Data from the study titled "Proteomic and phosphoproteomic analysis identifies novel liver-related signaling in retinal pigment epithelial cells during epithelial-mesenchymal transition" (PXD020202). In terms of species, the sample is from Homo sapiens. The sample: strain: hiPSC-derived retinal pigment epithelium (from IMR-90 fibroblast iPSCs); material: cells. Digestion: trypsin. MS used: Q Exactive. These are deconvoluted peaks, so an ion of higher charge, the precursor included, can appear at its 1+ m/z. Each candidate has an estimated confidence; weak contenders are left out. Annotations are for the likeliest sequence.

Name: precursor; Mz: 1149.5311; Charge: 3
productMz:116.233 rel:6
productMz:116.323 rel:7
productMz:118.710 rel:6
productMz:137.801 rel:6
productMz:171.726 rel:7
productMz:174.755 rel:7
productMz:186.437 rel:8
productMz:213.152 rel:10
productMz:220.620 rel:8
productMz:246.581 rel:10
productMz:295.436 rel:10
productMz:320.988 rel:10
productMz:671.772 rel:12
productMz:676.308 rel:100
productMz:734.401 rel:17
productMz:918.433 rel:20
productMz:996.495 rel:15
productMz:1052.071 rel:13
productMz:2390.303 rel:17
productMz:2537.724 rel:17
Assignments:
mz,ion
676.308,y6
734.401,b4
918.433,y8
996.495,b6
Possible peptides: {"(+229.16)-TQQFFDEM(+15.99)ADPDLLEESSSLLEPSEMGR": 0.60}
Measured neutral mass: 3445.571 Da